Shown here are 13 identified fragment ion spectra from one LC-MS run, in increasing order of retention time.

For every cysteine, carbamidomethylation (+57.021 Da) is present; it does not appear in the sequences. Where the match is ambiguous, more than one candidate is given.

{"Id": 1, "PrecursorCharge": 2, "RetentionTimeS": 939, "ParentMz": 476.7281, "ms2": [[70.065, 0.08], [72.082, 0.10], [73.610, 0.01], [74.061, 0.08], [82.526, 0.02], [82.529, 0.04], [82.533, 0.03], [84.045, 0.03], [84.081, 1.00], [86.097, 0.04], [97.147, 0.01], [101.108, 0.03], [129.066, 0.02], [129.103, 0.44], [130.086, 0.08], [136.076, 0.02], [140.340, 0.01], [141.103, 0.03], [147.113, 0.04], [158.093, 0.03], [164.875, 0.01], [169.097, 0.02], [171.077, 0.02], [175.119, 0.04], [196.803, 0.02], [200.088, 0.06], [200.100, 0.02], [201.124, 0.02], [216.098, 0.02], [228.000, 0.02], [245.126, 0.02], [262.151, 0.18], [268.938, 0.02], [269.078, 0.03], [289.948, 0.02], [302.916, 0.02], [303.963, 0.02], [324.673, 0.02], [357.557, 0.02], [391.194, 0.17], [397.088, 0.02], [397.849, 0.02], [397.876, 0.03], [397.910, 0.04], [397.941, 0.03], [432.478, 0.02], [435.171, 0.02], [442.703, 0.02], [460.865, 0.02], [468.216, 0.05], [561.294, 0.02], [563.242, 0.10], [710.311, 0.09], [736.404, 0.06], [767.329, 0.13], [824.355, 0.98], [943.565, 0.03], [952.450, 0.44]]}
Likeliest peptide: KGGFGDESR (99%)
Share of listed intensity explained: 66%
Identified fragments: 84.045 (imm. E-H2O), 84.081 (imm. K-NH3), 101.108 (a1), 158.093 (y1-NH3), 169.097 (b2-NH3), 175.119 (y1), 245.126 (y2-NH3), 262.151 (y2), 391.194 (y3), 468.216 (precursor-NH3^2), 563.242 (y5), 710.311 (y6), 767.329 (y7), 824.355 (y8), 952.450 (precursor)

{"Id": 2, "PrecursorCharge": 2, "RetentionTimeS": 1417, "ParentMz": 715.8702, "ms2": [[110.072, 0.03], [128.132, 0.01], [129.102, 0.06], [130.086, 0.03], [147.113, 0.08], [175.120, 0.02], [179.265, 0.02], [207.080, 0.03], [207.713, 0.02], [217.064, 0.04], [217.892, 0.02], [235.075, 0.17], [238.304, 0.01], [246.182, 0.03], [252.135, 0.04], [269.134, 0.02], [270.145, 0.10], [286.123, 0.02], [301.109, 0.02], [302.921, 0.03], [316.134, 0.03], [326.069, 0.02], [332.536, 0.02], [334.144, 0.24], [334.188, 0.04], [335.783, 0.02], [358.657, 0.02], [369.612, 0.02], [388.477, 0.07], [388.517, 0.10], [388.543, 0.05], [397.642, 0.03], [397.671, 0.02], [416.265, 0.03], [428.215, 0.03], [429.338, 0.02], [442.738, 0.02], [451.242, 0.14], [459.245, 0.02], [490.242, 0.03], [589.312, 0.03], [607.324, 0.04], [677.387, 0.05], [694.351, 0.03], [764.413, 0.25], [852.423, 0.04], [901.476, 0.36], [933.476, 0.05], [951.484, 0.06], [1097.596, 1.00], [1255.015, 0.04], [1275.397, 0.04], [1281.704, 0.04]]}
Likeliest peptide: M(ox)SVPVHSSVSGTVK (99%)
Share of listed intensity explained: 72%
Identified fragments: 110.072 (imm. H), 129.102 (y1-H2O), 130.086 (y1-NH3), 147.113 (y1), 207.080 (a2), 217.064 (b2-H2O), 235.075 (b2), 246.182 (y2), 270.145 (b3-CH4SO), 316.134 (b3-H2O), 334.144 (b3), 334.188 (internal PVH), 451.242 (y9^2), 607.324 (internal PVHSSV), 677.387 (y7), 764.413 (y8), 901.476 (y9), 1097.596 (y11)

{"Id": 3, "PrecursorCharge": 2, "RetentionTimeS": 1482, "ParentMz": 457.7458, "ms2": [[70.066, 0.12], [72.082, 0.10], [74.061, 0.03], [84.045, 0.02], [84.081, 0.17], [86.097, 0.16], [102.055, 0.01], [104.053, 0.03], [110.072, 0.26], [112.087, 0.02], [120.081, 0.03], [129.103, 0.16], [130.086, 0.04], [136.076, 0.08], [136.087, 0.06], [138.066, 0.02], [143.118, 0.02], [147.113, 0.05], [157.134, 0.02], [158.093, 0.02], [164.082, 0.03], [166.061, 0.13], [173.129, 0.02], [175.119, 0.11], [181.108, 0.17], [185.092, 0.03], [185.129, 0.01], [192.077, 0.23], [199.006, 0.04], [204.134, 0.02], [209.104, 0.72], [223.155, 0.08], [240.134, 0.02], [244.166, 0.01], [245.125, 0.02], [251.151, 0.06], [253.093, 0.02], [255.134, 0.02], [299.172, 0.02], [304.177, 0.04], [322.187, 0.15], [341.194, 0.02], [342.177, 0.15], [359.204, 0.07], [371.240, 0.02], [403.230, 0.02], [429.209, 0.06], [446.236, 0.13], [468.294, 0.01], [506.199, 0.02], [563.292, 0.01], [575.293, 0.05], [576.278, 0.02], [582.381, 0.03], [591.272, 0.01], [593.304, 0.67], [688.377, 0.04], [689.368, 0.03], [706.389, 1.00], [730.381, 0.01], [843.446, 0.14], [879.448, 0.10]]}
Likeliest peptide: AHLFSPSR (99%)
Share of listed intensity explained: 73%
Identified fragments: 70.066 (imm. P), 86.097 (imm. L/I), 110.072 (imm. H), 112.087 (imm. R-NH3), 120.081 (imm. F), 158.093 (y1-NH3), 175.119 (y1), 181.108 (a2), 185.092 (internal SP), 209.104 (b2), 223.155 (internal HL-CO), 245.125 (y2-NH3), 251.151 (internal HL), 304.177 (b3-H2O), 322.187 (b3), 341.194 (y3-H2O), 342.177 (y3-NH3), 359.204 (y3), 429.209 (y4-NH3), 446.236 (y4), 575.293 (y5-H2O), 576.278 (y5-NH3), 593.304 (y5), 688.377 (y6-H2O), 689.368 (y6-NH3), 706.389 (y6), 843.446 (y7)

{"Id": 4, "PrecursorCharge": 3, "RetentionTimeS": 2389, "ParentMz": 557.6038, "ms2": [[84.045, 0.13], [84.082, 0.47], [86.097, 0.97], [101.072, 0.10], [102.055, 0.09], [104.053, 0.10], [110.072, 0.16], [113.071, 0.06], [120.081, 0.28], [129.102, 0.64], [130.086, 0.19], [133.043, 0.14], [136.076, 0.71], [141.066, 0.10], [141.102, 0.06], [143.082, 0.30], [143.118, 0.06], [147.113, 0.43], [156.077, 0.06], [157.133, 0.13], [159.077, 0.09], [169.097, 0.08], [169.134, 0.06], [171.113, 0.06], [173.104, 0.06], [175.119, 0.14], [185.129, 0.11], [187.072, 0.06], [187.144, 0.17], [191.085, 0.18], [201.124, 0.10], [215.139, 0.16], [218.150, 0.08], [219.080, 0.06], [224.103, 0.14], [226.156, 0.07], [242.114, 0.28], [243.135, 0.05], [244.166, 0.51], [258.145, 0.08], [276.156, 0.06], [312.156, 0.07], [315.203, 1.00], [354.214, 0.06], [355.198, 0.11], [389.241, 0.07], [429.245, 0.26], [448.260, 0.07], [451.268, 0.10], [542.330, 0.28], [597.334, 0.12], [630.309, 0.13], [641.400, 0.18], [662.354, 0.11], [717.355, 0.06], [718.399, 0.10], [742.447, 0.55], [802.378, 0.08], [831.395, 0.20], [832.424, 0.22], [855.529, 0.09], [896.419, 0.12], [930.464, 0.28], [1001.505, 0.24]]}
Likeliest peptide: IKADSDYCDTLLEK (90%)
Share of listed intensity explained: 34%
Identified fragments: 84.045 (imm. E-H2O), 84.082 (imm. K-NH3), 86.097 (imm. L/I), 102.055 (imm. E), 129.102 (y1-H2O), 130.086 (y1-NH3), 133.043 (imm. C(cam)), 136.076 (imm. Y), 147.113 (y1), 258.145 (b5^2), 276.156 (y2), 389.241 (y3), 630.309 (b6), 718.399 (y6)

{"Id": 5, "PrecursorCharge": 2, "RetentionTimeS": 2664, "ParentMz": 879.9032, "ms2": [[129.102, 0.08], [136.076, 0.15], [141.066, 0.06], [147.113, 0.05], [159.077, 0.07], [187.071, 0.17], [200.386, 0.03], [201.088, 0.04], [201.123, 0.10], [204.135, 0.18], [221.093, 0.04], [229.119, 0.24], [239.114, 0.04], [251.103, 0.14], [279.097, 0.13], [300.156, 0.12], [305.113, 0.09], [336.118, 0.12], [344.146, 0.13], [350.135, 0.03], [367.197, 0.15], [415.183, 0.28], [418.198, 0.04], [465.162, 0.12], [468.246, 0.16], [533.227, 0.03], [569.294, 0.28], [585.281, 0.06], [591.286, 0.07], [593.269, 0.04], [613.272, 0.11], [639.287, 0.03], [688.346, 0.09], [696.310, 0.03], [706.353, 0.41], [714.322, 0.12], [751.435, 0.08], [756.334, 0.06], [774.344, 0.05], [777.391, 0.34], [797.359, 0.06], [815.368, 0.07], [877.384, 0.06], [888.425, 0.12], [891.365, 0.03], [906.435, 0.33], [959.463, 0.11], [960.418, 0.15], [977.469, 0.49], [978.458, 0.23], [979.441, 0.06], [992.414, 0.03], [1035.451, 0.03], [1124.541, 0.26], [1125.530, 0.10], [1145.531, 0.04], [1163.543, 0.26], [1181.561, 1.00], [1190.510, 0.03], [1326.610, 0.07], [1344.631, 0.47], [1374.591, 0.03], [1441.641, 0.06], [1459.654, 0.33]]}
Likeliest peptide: ADIDYGFAEAHTTYGK (99%)
Share of listed intensity explained: 80%
Identified fragments: 129.102 (y1-H2O), 136.076 (imm. Y), 147.113 (y1), 159.077 (a2), 187.071 (b2), 201.088 (internal AE), 201.123 (internal DI-CO), 204.135 (y2), 221.093 (internal YG), 229.119 (internal DI), 239.114 (internal HT), 251.103 (internal DY-CO), 279.097 (internal DY), 300.156 (b3), 336.118 (internal DYG), 344.146 (internal DID), 367.197 (y3), 415.183 (b4), 468.246 (y4), 569.294 (y5), 591.286 (y11^2), 688.346 (y6-H2O), 706.353 (y6), 777.391 (y7), 888.425 (y8-H2O), 906.435 (y8), 959.463 (y9-H2O), 977.469 (y9), 1035.451 (b10-H2O), 1124.541 (y10), 1163.543 (y11-H2O), 1181.561 (y11), 1190.510 (b11), 1326.610 (y12-H2O), 1344.631 (y12), 1374.591 (b13-H2O), 1441.641 (y13-H2O), 1459.654 (y13)

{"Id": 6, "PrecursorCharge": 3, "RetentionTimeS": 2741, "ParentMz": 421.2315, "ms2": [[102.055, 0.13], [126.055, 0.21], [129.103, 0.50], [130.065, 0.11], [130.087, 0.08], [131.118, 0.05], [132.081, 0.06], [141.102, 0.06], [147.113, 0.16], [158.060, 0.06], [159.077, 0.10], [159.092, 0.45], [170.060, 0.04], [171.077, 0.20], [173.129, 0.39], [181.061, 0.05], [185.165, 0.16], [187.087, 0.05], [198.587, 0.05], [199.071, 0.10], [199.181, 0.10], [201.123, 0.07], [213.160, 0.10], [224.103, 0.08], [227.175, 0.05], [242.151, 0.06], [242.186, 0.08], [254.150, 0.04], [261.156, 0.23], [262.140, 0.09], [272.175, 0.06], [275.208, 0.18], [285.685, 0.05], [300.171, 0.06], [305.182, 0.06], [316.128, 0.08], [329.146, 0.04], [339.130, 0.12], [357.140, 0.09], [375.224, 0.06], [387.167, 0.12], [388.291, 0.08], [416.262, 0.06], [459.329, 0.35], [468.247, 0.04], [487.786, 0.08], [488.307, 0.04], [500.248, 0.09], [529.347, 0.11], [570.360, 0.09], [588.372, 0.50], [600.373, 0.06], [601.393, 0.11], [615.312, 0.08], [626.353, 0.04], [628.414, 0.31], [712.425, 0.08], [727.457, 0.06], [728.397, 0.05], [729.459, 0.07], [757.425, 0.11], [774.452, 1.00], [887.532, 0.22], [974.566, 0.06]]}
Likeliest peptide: ESASLWEALKK (99%)
Share of listed intensity explained: 62%
Identified fragments: 102.055 (a1), 129.103 (y1-H2O), 130.087 (y1-NH3), 147.113 (y1), 159.077 (internal SA), 159.092 (imm. W), 173.129 (internal SL-CO), 199.071 (b2-H2O), 201.123 (internal SL), 242.186 (internal LK), 272.175 (internal LW-CO), 275.208 (y2), 285.685 (y5-H2O^2), 300.171 (internal LW), 316.128 (internal WE), 357.140 (b4-H2O), 387.167 (internal WEA), 388.291 (y3), 459.329 (y4), 487.786 (y8^2), 500.248 (internal LWEA), 570.360 (y5-H2O), 588.372 (y5), 757.425 (y6-NH3), 774.452 (y6), 887.532 (y7), 974.566 (y8)
Apparently also in the isolation window: ILFYTGK, charge 2, m/z 421.24; its peaks: 227.175 (b2), 305.182 (y3), 468.247 (y4), 615.312 (y5), 728.397 (y6)

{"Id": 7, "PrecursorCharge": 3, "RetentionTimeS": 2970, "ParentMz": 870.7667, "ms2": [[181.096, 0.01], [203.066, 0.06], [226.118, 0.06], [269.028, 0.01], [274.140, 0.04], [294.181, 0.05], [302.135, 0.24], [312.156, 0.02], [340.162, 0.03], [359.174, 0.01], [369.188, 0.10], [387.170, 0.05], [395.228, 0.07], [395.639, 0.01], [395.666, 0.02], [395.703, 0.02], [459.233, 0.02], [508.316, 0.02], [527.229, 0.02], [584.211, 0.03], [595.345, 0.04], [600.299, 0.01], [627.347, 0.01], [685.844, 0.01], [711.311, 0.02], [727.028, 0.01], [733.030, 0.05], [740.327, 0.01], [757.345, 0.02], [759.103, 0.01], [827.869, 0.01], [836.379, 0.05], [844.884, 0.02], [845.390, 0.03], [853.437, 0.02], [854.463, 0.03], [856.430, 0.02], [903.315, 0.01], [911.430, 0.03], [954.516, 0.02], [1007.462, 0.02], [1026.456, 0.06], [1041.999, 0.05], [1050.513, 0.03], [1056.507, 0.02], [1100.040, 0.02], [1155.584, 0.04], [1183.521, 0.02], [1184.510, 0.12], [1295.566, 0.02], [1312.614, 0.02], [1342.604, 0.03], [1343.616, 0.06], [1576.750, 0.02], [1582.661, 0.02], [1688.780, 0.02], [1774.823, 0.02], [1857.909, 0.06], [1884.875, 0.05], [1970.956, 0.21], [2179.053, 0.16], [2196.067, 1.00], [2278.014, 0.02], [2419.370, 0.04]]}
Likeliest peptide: SDVLPQNFQNRPASSDSTASLTFK (90%)
Share of listed intensity explained: 57%
Identified fragments: 203.066 (b2), 226.118 (internal PQ), 274.140 (a3), 294.181 (y2), 302.135 (b3), 340.162 (internal PQN), 395.228 (y3), 508.316 (y4), 595.345 (y5), 854.463 (y8), 1970.956 (y18), 2179.053 (y20-NH3), 2196.067 (y20)

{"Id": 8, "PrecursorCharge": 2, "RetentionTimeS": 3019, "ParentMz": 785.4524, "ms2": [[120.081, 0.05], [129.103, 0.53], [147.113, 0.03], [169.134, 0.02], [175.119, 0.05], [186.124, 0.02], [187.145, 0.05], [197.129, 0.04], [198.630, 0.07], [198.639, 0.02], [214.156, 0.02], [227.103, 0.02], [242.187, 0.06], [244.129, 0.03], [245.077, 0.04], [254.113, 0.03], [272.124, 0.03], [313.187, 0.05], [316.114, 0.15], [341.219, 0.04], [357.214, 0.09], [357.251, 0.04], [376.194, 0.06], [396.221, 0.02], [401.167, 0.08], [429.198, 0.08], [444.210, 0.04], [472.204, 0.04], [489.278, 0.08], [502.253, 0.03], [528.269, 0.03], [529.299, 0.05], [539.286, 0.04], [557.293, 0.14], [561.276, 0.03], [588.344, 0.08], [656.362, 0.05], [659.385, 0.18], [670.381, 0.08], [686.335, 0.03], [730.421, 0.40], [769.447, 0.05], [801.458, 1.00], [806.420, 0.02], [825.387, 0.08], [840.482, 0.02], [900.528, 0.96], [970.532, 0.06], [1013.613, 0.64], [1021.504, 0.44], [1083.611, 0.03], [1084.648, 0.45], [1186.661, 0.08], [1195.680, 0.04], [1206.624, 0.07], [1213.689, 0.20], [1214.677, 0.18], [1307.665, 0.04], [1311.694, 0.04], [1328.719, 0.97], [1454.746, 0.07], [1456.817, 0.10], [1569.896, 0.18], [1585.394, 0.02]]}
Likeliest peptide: IKDEALVAAAVLSNR (99%)
Share of listed intensity explained: 72%
Identified fragments: 175.119 (y1), 242.187 (b2), 244.129 (internal KD), 245.077 (internal DE), 313.187 (internal VAAA), 316.114 (internal DEA), 357.214 (b3), 376.194 (y3), 429.198 (internal DEAL), 444.210 (internal KDEA), 489.278 (y4), 529.299 (a5), 539.286 (b5-H2O), 557.293 (b5), 588.344 (y5), 659.385 (y6), 670.381 (b6), 730.421 (y7), 769.447 (b7), 801.458 (y8), 840.482 (b8), 900.528 (y9), 1013.613 (y10), 1084.648 (y11), 1195.680 (y12-H2O), 1213.689 (y12), 1311.694 (y13-NH3), 1328.719 (y13), 1456.817 (y14), 1569.896 (precursor)

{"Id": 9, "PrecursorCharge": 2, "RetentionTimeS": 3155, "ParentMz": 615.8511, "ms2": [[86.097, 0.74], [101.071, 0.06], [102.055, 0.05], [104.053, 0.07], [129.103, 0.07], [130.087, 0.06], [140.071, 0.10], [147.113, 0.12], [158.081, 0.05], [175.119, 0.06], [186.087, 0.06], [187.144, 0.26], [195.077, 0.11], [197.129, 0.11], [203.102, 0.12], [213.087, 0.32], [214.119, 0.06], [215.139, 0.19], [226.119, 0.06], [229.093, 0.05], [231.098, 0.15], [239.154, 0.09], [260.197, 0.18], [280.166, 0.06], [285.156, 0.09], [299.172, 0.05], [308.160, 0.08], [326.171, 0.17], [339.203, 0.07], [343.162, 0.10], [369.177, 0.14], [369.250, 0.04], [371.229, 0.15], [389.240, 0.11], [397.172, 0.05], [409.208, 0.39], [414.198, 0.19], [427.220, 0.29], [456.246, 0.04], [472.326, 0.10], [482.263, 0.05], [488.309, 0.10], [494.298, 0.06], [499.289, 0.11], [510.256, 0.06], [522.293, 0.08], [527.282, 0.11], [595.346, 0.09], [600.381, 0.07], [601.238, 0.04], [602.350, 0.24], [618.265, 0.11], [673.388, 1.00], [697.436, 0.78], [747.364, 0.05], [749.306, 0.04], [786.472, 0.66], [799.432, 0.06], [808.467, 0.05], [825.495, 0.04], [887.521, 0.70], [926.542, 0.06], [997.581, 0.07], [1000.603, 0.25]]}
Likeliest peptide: ETLTLANVEIK (99%)
Share of listed intensity explained: 65%
Identified fragments: 86.097 (imm. L/I), 102.055 (a1), 129.103 (y1-H2O), 130.087 (y1-NH3), 147.113 (y1), 186.087 (internal AN), 187.144 (internal TL-CO), 197.129 (internal TL-H2O), 203.102 (a2), 213.087 (b2-H2O), 214.119 (internal NV), 215.139 (internal TL), 231.098 (b2), 260.197 (y2), 285.156 (internal ANV), 299.172 (internal LAN), 326.171 (b3-H2O), 343.162 (internal NVE), 371.229 (y3-H2O), 389.240 (y3), 414.198 (internal ANVE), 427.220 (b4-H2O), 456.246 (internal NVEI), 488.309 (y4), 602.350 (y5), 673.388 (y6), 786.472 (y7), 887.521 (y8), 1000.603 (y9)
Apparently also in the isolation window: NNFNQMVATQPQLIAR, charge 3, m/z 615.65; its peaks: 175.119 (y1), 229.093 (b2), 472.326 (y4), 600.381 (y5), 618.265 (b5), 697.436 (y6), 749.306 (b6), 825.495 (y7), 926.542 (y8), 997.581 (y9)

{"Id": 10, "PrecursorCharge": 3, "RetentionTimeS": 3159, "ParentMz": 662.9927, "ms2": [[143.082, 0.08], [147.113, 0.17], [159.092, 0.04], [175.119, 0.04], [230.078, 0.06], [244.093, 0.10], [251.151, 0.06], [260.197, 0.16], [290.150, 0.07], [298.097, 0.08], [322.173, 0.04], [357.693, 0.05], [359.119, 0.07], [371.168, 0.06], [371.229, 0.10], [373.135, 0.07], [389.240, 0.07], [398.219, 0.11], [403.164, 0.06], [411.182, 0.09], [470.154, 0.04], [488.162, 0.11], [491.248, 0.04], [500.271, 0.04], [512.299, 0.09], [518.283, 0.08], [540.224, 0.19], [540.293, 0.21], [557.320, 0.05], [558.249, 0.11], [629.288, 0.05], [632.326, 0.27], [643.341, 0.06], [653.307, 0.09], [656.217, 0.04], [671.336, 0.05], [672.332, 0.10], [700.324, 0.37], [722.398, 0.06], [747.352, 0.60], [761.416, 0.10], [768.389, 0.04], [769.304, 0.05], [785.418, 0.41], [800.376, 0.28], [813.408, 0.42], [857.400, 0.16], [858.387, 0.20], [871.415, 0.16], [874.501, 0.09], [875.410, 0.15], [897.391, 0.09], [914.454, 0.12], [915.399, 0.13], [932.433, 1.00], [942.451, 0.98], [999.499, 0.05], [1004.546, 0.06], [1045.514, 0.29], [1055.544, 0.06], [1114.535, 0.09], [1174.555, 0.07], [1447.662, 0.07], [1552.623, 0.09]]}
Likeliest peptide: AAFLHCLELGQDNEEIK (99%)
Share of listed intensity explained: 80%
Identified fragments: 143.082 (b2), 147.113 (y1), 230.078 (internal DN), 244.093 (internal QD), 251.151 (internal LH), 260.197 (y2), 290.150 (b3), 298.097 (internal HC), 359.119 (internal DNE), 371.229 (y3-H2O), 373.135 (internal NEE), 389.240 (y3), 398.219 (internal FLH), 403.164 (internal CLE), 411.182 (internal LHC), 488.162 (internal DNEE), 500.271 (y4-H2O), 512.299 (a5), 518.283 (y4), 540.224 (internal HCLE), 540.293 (b5), 558.249 (internal FLHC), 632.326 (y5), 672.332 (a6), 700.324 (b6), 747.352 (y6), 785.418 (a7), 813.408 (b7), 857.400 (y7-H2O), 858.387 (y7-NH3), 875.410 (y7), 914.454 (a8), 915.399 (y8-NH3), 932.433 (y8), 942.451 (b8), 1045.514 (y9), 1055.544 (b9), 1174.555 (y10), 1447.662 (y12)

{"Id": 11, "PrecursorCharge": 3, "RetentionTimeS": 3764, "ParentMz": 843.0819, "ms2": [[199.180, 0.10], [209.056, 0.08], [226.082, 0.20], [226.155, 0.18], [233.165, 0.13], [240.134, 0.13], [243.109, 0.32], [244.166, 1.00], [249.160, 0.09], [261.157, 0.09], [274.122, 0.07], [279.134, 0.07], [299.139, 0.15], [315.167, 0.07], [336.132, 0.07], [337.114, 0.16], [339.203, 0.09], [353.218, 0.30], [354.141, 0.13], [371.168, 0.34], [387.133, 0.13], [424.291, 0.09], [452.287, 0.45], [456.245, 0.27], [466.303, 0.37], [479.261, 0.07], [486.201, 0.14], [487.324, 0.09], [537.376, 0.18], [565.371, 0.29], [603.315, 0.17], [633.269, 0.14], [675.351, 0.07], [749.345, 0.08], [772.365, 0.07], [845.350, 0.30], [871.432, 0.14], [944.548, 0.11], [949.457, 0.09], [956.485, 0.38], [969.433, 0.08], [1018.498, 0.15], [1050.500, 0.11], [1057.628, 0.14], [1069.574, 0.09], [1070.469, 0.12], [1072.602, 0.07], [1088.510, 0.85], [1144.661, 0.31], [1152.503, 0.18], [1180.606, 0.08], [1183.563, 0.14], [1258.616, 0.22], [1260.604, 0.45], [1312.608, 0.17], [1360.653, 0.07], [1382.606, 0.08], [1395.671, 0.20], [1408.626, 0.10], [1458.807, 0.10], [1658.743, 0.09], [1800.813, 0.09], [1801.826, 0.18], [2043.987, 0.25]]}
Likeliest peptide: NQQIAAYLTEHGIPCEVFPDPK (90%)
Share of listed intensity explained: 39%
Identified fragments: 226.082 (b2-NH3), 226.155 (y2-H2O), 243.109 (b2), 244.166 (y2), 354.141 (b3-NH3), 371.168 (b3), 387.133 (internal PCE), 456.245 (y4), 486.201 (internal PCEV), 603.315 (y5), 633.269 (internal PCEVF), 772.365 (b7-NH3), 1088.510 (y9), 1258.616 (y11), 1395.671 (y12), 2043.987 (y18)
Apparently also in the isolation window: LLSNLSIQETVLLNK, charge 2, m/z 843.00; its peaks: 261.157 (y2), 487.324 (y4), 944.548 (y8), 1057.628 (y9), 1144.661 (y10)

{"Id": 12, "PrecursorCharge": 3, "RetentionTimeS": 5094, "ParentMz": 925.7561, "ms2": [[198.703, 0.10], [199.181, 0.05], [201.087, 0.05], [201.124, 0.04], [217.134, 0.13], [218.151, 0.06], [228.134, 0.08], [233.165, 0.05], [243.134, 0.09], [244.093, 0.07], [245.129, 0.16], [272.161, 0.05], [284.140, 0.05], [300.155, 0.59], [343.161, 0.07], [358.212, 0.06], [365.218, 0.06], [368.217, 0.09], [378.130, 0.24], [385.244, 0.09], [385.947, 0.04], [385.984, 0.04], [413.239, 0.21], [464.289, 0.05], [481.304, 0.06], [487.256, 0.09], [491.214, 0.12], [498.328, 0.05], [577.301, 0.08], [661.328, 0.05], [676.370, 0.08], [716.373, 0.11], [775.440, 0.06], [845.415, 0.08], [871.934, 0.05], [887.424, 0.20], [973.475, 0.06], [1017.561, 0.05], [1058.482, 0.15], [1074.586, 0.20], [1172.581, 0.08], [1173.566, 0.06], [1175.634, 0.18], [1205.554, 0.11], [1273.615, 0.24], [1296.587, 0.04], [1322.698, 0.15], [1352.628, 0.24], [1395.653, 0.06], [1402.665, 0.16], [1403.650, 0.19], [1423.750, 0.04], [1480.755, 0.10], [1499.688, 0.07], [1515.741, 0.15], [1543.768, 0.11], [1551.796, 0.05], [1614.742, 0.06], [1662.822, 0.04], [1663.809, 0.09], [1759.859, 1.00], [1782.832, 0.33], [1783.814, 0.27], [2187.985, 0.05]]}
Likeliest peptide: VQDPFSDGFPWFFFGNPENRDEK (90%)
Share of listed intensity explained: 16%
Identified fragments: 228.134 (b2), 343.161 (b3), 661.328 (y5), 887.424 (y7), 1058.482 (y9), 1205.554 (y10), 1352.628 (y11), 1499.688 (y12), 1782.832 (y14)
Apparently also in the isolation window: LGELLFDDIPFLETAQQEHDVFAK, charge 3, m/z 925.80; its peaks: 218.151 (y2), 300.155 (b3), 365.218 (y3), 413.239 (b4), 464.289 (y4), 716.373 (y6), 845.415 (y7), 973.475 (y8), 1273.615 (y11), 1402.665 (y12), 1515.741 (y13), 1662.822 (y14), 1759.859 (y15)

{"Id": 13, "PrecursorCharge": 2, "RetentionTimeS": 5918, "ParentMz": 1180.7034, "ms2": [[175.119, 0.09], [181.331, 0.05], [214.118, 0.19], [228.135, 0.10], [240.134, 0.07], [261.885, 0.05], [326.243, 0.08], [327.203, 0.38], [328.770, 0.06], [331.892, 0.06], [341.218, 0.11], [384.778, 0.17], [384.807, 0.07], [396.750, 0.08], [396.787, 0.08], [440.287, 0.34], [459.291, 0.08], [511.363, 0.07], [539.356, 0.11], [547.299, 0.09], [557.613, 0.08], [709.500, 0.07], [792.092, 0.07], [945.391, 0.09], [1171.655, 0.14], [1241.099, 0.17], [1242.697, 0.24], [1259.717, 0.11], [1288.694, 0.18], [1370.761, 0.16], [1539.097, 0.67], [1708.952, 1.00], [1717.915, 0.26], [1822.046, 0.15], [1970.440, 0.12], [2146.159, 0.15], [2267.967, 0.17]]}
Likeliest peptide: VNILVLPAAVQGAEAAASIIAQLK (90%)
Share of listed intensity explained: 50%
Identified fragments: 214.118 (b2), 228.135 (internal NI), 240.134 (internal PAA), 326.243 (internal ILV), 327.203 (b3), 341.218 (internal NIL), 440.287 (b4), 459.291 (y4), 511.363 (a5), 539.356 (b5), 1242.697 (y13), 1370.761 (y14), 1708.952 (y18), 1822.046 (y19)

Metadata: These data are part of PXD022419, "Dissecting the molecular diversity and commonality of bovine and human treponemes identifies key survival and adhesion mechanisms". Sample conditions: organism: Treponema phagedenis; material: cell pellet. Digestion of the proteins employed trypsin. Instrument for these spectra: Q Exactive.